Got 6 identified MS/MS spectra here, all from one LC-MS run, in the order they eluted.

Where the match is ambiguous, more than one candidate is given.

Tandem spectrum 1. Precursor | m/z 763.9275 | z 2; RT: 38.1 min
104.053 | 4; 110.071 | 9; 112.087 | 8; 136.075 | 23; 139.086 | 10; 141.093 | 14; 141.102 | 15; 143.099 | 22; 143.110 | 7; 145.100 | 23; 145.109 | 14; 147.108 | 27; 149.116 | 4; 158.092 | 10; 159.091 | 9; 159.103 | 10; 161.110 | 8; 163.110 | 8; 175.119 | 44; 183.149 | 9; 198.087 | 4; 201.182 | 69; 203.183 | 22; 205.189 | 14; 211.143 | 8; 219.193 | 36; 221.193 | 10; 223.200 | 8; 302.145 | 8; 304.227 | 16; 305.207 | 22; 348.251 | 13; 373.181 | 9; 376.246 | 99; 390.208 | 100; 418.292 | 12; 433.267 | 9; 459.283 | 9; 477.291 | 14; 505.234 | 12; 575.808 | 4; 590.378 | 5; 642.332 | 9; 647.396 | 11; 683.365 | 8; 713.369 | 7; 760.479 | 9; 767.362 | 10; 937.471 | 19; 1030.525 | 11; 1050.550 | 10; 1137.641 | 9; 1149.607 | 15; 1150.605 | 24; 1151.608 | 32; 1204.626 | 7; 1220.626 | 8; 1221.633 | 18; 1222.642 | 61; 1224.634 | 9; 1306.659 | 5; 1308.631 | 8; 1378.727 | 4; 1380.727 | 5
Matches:
1) (+304.21)-ATLGLYVN(+0.98)AGSR (near certain)
Elemental formula: C60[13C]7H111N18[15N]O21
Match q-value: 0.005
Measured neutral mass: 1525.840 Da
Fragment annotation:
104.053 | 4 [unknown]; 110.071 | 9 [unknown]; 112.087 | 8 [R-17 immonium]; 136.075 | 23 [Y immonium]; 139.086 | 10 [unknown]; 141.093 | 14 [unknown]; 141.102 | 15 [unknown]; 143.099 | 22 [unknown]; 143.110 | 7 [unknown]; 145.100 | 23 [unknown]; 145.109 | 14 [unknown]; 147.108 | 27 [unknown]; 149.116 | 4 [unknown]; 158.092 | 10 [y_1-17]; 159.091 | 9 [unknown]; 159.103 | 10 [unknown]; 161.110 | 8 [unknown]; 163.110 | 8 [unknown]; 175.119 | 44 [y_1]; 183.149 | 9 [unknown]; 198.087 | 4 [unknown]; 201.182 | 69 [unknown]; 203.183 | 22 [unknown]; 205.189 | 14 [unknown]; 211.143 | 8 [unknown]; 219.193 | 36 [unknown]; 221.193 | 10 [unknown]; 223.200 | 8 [unknown]; 302.145 | 8 [y_3-17]; 304.227 | 16 [unknown]; 305.207 | 22 [unknown]; 348.251 | 13 [a_1]; 373.181 | 9 [y_4-17]; 376.246 | 99 [b_1]; 390.208 | 100 [y_4]; 418.292 | 12 [unknown]; 433.267 | 9 [unknown]; 459.283 | 9 [b_2-18]; 477.291 | 14 [b_2]; 505.234 | 12 [y_5]; 575.808 | 4 [unknown]; 590.378 | 5 [b_3]; 642.332 | 9 [unknown]; 647.396 | 11 [b_4]; 683.365 | 8 [unknown]; 713.369 | 7 [unknown]; 760.479 | 9 [b_5]; 767.362 | 10 [y_7]; 937.471 | 19 [y_9]; 1030.525 | 11 [unknown]; 1050.550 | 10 [y_10]; 1137.641 | 9 [b_8]; 1149.607 | 15 [unknown]; 1150.605 | 24 [unknown]; 1151.608 | 32 [y_11]; 1204.626 | 7 [unknown]; 1220.626 | 8 [unknown]; 1221.633 | 18 [unknown]; 1222.642 | 61 [unknown]; 1224.634 | 9 [unknown]; 1306.659 | 5 [unknown]; 1308.631 | 8 [unknown]; 1378.727 | 4 [unknown]; 1380.727 | 5 [unknown]

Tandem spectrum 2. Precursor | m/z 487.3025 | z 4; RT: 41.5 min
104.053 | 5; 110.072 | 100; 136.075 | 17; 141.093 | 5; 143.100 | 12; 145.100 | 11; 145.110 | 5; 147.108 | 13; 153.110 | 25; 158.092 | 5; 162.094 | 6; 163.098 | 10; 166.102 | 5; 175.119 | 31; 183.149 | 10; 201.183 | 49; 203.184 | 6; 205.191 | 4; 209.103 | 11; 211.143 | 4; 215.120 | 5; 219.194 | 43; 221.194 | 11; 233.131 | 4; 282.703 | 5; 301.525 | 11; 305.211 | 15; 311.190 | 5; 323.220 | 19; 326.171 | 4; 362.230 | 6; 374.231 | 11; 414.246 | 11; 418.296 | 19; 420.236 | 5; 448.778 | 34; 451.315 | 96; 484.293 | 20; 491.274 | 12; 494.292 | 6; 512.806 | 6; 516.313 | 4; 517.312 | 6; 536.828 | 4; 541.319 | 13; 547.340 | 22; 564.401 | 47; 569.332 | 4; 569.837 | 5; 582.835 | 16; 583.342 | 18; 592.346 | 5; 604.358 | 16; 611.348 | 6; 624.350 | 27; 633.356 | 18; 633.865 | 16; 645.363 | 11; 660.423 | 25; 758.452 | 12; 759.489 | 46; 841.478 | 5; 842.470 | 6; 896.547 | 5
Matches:
1) (+304.21)-IELVHAGGTTVLK(+304.21) (near certain)
Elemental formula: C74[13C]14H152N22[15N]2O24
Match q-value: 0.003
Measured neutral mass: 1945.181 Da
Fragment annotation:
104.053 | 5 [unknown]; 110.072 | 100 [H immonium]; 136.075 | 17 [unknown]; 141.093 | 5 [unknown]; 143.100 | 12 [unknown]; 145.100 | 11 [unknown]; 145.110 | 5 [unknown]; 147.108 | 13 [unknown]; 153.110 | 25 [unknown]; 158.092 | 5 [unknown]; 162.094 | 6 [unknown]; 163.098 | 10 [unknown]; 166.102 | 5 [unknown]; 175.119 | 31 [unknown]; 183.149 | 10 [unknown]; 201.183 | 49 [unknown]; 203.184 | 6 [unknown]; 205.191 | 4 [unknown]; 209.103 | 11 [int. HA]; 211.143 | 4 [unknown]; 215.120 | 5 [unknown]; 219.194 | 43 [unknown]; 221.194 | 11 [unknown]; 233.131 | 4 [unknown]; 282.703 | 5 [y_2^2+]; 301.525 | 11 [unknown]; 305.211 | 15 [whole tag]; 311.190 | 5 [unknown]; 323.220 | 19 [unknown]; 326.171 | 4 [unknown]; 362.230 | 6 [unknown]; 374.231 | 11 [unknown]; 414.246 | 11 [unknown]; 418.296 | 19 [b_1]; 420.236 | 5 [unknown]; 448.778 | 34 [b_5^2+]; 451.315 | 96 [y_1]; 484.293 | 20 [b_6^2+]; 491.274 | 12 [unknown]; 494.292 | 6 [unknown]; 512.806 | 6 [b_7^2+]; 516.313 | 4 [unknown]; 517.312 | 6 [y_8-17^2+]; 536.828 | 4 [unknown]; 541.319 | 13 [b_8^2+]; 547.340 | 22 [b_2]; 564.401 | 47 [y_2]; 569.332 | 4 [unknown]; 569.837 | 5 [unknown]; 582.835 | 16 [b_9-18^2+]; 583.342 | 18 [b_9-18^2+ M+1]; 592.346 | 5 [unknown]; 604.358 | 16 [unknown]; 611.348 | 6 [unknown]; 624.350 | 27 [unknown]; 633.356 | 18 [b_10-18^2+]; 633.865 | 16 [unknown]; 645.363 | 11 [unknown]; 660.423 | 25 [b_3]; 758.452 | 12 [unknown]; 759.489 | 46 [b_4]; 841.478 | 5 [unknown]; 842.470 | 6 [unknown]; 896.547 | 5 [b_5]

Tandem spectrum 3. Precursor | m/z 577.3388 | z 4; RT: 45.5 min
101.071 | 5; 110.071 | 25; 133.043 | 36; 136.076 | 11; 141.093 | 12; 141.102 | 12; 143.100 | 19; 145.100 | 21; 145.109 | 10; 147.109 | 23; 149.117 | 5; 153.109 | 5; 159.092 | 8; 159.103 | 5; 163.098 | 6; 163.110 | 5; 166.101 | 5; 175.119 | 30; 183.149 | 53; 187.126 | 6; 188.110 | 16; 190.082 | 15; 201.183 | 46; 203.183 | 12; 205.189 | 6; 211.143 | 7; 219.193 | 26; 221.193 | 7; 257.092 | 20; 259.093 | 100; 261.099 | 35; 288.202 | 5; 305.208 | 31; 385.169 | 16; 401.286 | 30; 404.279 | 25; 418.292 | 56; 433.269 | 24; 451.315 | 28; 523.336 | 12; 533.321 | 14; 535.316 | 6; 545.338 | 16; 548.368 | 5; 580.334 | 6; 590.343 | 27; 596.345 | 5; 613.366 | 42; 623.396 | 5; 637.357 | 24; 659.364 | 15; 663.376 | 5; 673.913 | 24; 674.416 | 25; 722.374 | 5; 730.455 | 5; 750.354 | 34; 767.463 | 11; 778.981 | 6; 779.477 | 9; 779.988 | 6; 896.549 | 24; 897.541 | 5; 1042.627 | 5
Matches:
1) (+304.21)-IN(+0.98)GC(+57.02)PITTVK(+304.21)PDILR (very likely)
Elemental formula: C88[13C]14H176N26[15N]2O29S
Measured neutral mass: 2305.326 Da
Fragment annotation:
101.071 | 5 [unknown]; 110.071 | 25 [unknown]; 133.043 | 36 [C(cam) immonium]; 136.076 | 11 [unknown]; 141.093 | 12 [unknown]; 141.102 | 12 [unknown]; 143.100 | 19 [unknown]; 145.100 | 21 [unknown]; 145.109 | 10 [unknown]; 147.109 | 23 [unknown]; 149.117 | 5 [unknown]; 153.109 | 5 [unknown]; 159.092 | 8 [unknown]; 159.103 | 5 [unknown]; 163.098 | 6 [unknown]; 163.110 | 5 [unknown]; 166.101 | 5 [unknown]; 175.119 | 30 [y_1]; 183.149 | 53 [unknown]; 187.126 | 6 [unknown]; 188.110 | 16 [unknown]; 190.082 | 15 [unknown]; 201.183 | 46 [unknown]; 203.183 | 12 [unknown]; 205.189 | 6 [unknown]; 211.143 | 7 [unknown]; 219.193 | 26 [unknown]; 221.193 | 7 [unknown]; 257.092 | 20 [unknown]; 259.093 | 100 [unknown]; 261.099 | 35 [unknown]; 288.202 | 5 [y_2]; 305.208 | 31 [unknown]; 385.169 | 16 [unknown]; 401.286 | 30 [y_3]; 404.279 | 25 [unknown]; 418.292 | 56 [b_1]; 433.269 | 24 [unknown]; 451.315 | 28 [unknown]; 523.336 | 12 [y_6^2+]; 533.321 | 14 [b_2]; 535.316 | 6 [unknown]; 545.338 | 16 [unknown]; 548.368 | 5 [unknown]; 580.334 | 6 [unknown]; 590.343 | 27 [b_3]; 596.345 | 5 [y_5-17]; 613.366 | 42 [y_5]; 623.396 | 5 [y_8^2+]; 637.357 | 24 [unknown]; 659.364 | 15 [unknown]; 663.376 | 5 [unknown]; 673.913 | 24 [y_9^2+]; 674.416 | 25 [y_9^2+ M+1]; 722.374 | 5 [unknown]; 730.455 | 5 [y_10^2+]; 750.354 | 34 [unknown]; 767.463 | 11 [unknown]; 778.981 | 6 [y_11^2+]; 779.477 | 9 [y_11^2+ M+1]; 779.988 | 6 [unknown]; 896.549 | 24 [unknown]; 897.541 | 5 [unknown]; 1042.627 | 5 [unknown]

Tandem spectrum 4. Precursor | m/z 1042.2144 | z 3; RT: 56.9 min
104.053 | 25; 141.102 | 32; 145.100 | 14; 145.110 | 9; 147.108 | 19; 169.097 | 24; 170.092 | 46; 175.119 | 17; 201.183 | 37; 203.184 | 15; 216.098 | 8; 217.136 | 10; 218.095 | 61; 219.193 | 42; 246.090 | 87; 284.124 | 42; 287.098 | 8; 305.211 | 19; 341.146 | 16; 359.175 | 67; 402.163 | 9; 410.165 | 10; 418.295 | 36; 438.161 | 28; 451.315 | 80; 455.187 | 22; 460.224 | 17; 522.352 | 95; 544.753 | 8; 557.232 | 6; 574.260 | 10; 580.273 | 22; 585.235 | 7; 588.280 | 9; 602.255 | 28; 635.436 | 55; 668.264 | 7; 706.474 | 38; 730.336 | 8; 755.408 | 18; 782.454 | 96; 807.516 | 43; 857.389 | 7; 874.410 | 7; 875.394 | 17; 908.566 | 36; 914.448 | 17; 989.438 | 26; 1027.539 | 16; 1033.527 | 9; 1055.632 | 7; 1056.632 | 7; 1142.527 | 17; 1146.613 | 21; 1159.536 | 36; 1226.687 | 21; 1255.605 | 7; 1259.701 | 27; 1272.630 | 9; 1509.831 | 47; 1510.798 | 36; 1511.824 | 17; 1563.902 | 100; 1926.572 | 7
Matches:
1) NMITGASQADVALIMVPADGNFTTAIAK(+304.21) (near certain)
Elemental formula: C129[13C]7H226N35[15N]O43S2
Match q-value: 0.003
Measured neutral mass: 3123.621 Da
Fragment annotation:
104.053 | 25 [M immonium]; 141.102 | 32 [int. PA-28]; 145.100 | 14 [unknown]; 145.110 | 9 [unknown]; 147.108 | 19 [unknown]; 169.097 | 24 [int. PA]; 170.092 | 46 [unknown]; 175.119 | 17 [unknown]; 201.183 | 37 [unknown]; 203.184 | 15 [unknown]; 216.098 | 8 [int. SQ]; 217.136 | 10 [unknown]; 218.095 | 61 [a_2]; 219.193 | 42 [unknown]; 246.090 | 87 [b_2]; 284.124 | 42 [int. PAD]; 287.098 | 8 [int. DGN]; 305.211 | 19 [whole tag]; 341.146 | 16 [int. PADG]; 359.175 | 67 [b_3]; 402.163 | 9 [int. SQAD]; 410.165 | 10 [unknown]; 418.295 | 36 [unknown]; 438.161 | 28 [unknown]; 451.315 | 80 [y_1]; 455.187 | 22 [int. PADGN]; 460.224 | 17 [b_4]; 522.352 | 95 [y_2]; 544.753 | 8 [unknown]; 557.232 | 6 [unknown]; 574.260 | 10 [unknown]; 580.273 | 22 [unknown]; 585.235 | 7 [unknown]; 588.280 | 9 [b_6]; 602.255 | 28 [int. PADGNF]; 635.436 | 55 [y_3]; 668.264 | 7 [unknown]; 706.474 | 38 [y_4]; 730.336 | 8 [unknown]; 755.408 | 18 [y_12^2+]; 782.454 | 96 [unknown]; 807.516 | 43 [y_5]; 857.389 | 7 [b_9-17]; 874.410 | 7 [b_9]; 875.394 | 17 [unknown]; 908.566 | 36 [y_6]; 914.448 | 17 [unknown]; 989.438 | 26 [b_10]; 1027.539 | 16 [unknown]; 1033.527 | 9 [unknown]; 1055.632 | 7 [y_7]; 1056.632 | 7 [y_7 M+1]; 1142.527 | 17 [b_12-17]; 1146.613 | 21 [unknown]; 1159.536 | 36 [b_12]; 1226.687 | 21 [y_9]; 1255.605 | 7 [b_13-17]; 1259.701 | 27 [unknown]; 1272.630 | 9 [b_13]; 1509.831 | 47 [y_12]; 1510.798 | 36 [unknown]; 1511.824 | 17 [unknown]; 1563.902 | 100 [unknown]; 1926.572 | 7 [unknown]

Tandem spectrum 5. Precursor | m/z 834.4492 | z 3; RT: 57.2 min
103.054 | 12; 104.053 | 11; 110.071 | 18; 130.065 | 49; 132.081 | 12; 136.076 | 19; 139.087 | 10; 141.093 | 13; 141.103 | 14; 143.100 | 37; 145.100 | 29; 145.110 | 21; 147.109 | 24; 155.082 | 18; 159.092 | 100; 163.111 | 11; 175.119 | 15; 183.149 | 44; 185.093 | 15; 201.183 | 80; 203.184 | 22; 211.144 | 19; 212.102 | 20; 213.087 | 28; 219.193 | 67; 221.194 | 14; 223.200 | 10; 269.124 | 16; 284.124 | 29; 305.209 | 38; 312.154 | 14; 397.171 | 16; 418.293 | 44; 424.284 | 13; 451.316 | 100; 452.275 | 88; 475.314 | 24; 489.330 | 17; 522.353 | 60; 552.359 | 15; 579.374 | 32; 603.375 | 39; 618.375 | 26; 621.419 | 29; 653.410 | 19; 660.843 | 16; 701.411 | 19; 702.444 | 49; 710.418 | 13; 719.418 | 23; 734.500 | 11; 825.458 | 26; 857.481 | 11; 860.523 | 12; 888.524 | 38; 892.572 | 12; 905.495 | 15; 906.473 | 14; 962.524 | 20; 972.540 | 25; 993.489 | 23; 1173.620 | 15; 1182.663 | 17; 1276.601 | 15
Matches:
1) (+304.21)-GIQVWPSPDVMEFMGAK(+304.21) picked at isotope +1 (very likely)
Elemental formula: C100[13C]14H178N26[15N]2O30S2
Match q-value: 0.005
Measured neutral mass: 2500.326 Da (M+1 peak)
Fragment annotation:
103.054 | 12 [unknown]; 104.053 | 11 [M immonium]; 110.071 | 18 [unknown]; 130.065 | 49 [unknown]; 132.081 | 12 [unknown]; 136.076 | 19 [unknown]; 139.087 | 10 [unknown]; 141.093 | 13 [unknown]; 141.103 | 14 [unknown]; 143.100 | 37 [unknown]; 145.100 | 29 [unknown]; 145.110 | 21 [unknown]; 147.109 | 24 [unknown]; 155.082 | 18 [unknown]; 159.092 | 100 [W immonium]; 163.111 | 11 [unknown]; 175.119 | 15 [unknown]; 183.149 | 44 [unknown]; 185.093 | 15 [unknown]; 201.183 | 80 [unknown]; 203.184 | 22 [unknown]; 211.144 | 19 [unknown]; 212.102 | 20 [unknown]; 213.087 | 28 [unknown]; 219.193 | 67 [unknown]; 221.194 | 14 [unknown]; 223.200 | 10 [unknown]; 269.124 | 16 [unknown]; 284.124 | 29 [unknown]; 305.209 | 38 [whole tag]; 312.154 | 14 [int. PDV]; 397.171 | 16 [int. PSPD]; 418.293 | 44 [unknown]; 424.284 | 13 [unknown]; 451.316 | 100 [y_1]; 452.275 | 88 [unknown]; 475.314 | 24 [b_2]; 489.330 | 17 [unknown]; 522.353 | 60 [y_2]; 552.359 | 15 [unknown]; 579.374 | 32 [y_3]; 603.375 | 39 [b_3]; 618.375 | 26 [unknown]; 621.419 | 29 [unknown]; 653.410 | 19 [unknown]; 660.843 | 16 [unknown]; 701.411 | 19 [unknown]; 702.444 | 49 [b_4]; 710.418 | 13 [y_4]; 719.418 | 23 [unknown]; 734.500 | 11 [unknown]; 825.458 | 26 [unknown]; 857.481 | 11 [y_5]; 860.523 | 12 [a_5]; 888.524 | 38 [b_5]; 892.572 | 12 [unknown]; 905.495 | 15 [unknown]; 906.473 | 14 [unknown]; 962.524 | 20 [unknown]; 972.540 | 25 [unknown]; 993.489 | 23 [unknown]; 1173.620 | 15 [unknown]; 1182.663 | 17 [unknown]; 1276.601 | 15 [unknown]

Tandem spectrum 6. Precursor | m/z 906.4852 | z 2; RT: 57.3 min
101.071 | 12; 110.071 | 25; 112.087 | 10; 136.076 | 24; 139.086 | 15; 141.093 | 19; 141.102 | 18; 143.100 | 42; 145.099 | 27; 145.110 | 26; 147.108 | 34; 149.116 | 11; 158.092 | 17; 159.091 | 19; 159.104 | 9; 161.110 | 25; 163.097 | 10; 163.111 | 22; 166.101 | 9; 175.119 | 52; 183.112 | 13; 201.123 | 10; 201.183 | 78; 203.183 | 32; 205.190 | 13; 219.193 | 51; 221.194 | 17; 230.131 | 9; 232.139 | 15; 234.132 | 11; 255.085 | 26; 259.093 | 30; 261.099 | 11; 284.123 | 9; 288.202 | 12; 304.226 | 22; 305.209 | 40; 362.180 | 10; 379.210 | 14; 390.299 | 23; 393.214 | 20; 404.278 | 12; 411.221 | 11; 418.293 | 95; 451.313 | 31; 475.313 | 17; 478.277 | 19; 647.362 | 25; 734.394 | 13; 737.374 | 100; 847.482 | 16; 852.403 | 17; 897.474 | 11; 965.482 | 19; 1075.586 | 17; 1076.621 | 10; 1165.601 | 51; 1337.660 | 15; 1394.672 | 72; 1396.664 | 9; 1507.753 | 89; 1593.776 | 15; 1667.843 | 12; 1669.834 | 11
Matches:
1) (+304.21)-LGGN(+0.98)SLLDC(+57.02)VVFGR (near certain)
Elemental formula: C72[13C]7H130N21[15N]O24S
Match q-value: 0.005
Measured neutral mass: 1810.956 Da
Fragment annotation:
101.071 | 12 [unknown]; 110.071 | 25 [unknown]; 112.087 | 10 [R-17 immonium]; 136.076 | 24 [unknown]; 139.086 | 15 [unknown]; 141.093 | 19 [unknown]; 141.102 | 18 [unknown]; 143.100 | 42 [unknown]; 145.099 | 27 [unknown]; 145.110 | 26 [unknown]; 147.108 | 34 [unknown]; 149.116 | 11 [unknown]; 158.092 | 17 [y_1-17]; 159.091 | 19 [unknown]; 159.104 | 9 [unknown]; 161.110 | 25 [unknown]; 163.097 | 10 [unknown]; 163.111 | 22 [unknown]; 166.101 | 9 [unknown]; 175.119 | 52 [y_1]; 183.112 | 13 [unknown]; 201.123 | 10 [unknown]; 201.183 | 78 [unknown]; 203.183 | 32 [unknown]; 205.190 | 13 [unknown]; 219.193 | 51 [unknown]; 221.194 | 17 [unknown]; 230.131 | 9 [unknown]; 232.139 | 15 [y_2]; 234.132 | 11 [unknown]; 255.085 | 26 [unknown]; 259.093 | 30 [unknown]; 261.099 | 11 [unknown]; 284.123 | 9 [unknown]; 288.202 | 12 [unknown]; 304.226 | 22 [unknown]; 305.209 | 40 [unknown]; 362.180 | 10 [y_3-17]; 379.210 | 14 [y_3]; 390.299 | 23 [a_1]; 393.214 | 20 [unknown]; 404.278 | 12 [unknown]; 411.221 | 11 [unknown]; 418.293 | 95 [b_1]; 451.313 | 31 [unknown]; 475.313 | 17 [b_2]; 478.277 | 19 [y_4]; 647.362 | 25 [b_4]; 734.394 | 13 [b_5]; 737.374 | 100 [y_6]; 847.482 | 16 [b_6]; 852.403 | 17 [y_7]; 897.474 | 11 [precursor-18^2+]; 965.482 | 19 [y_8]; 1075.586 | 17 [b_8]; 1076.621 | 10 [unknown]; 1165.601 | 51 [y_10]; 1337.660 | 15 [y_12]; 1394.672 | 72 [y_13]; 1396.664 | 9 [unknown]; 1507.753 | 89 [unknown]; 1593.776 | 15 [unknown]; 1667.843 | 12 [unknown]; 1669.834 | 11 [unknown]

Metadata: Organism of origin: Prorocentrum donghaiense. The study asks how temperature changes the proteome of the marine dinoflagellate Prorocentrum donghaiense. Cultures were acclimated semi-continuously at 19, 22, 25 and 28 °C, and two biological replicates per temperature were combined in one iTRAQ 8-plex set that was fractionated before LC-MS/MS. Trizol protein extraction, reduction/alkylation, trypsin digestion, C18 desalting, iTRAQ 8-plex labelling, high-pH reversed-phase fractionation, nano-LC-MS/MS on a Q Exactive. Sample conditions: material: cells; medium: K medium in filtered seawater (30 psu); itraq mix: 19, 22, 25 and 28 °C, two biological replicates each. Protease used: trypsin. The peptide ions were fragmented by HCD; the mass spectrometer was Q Exactive.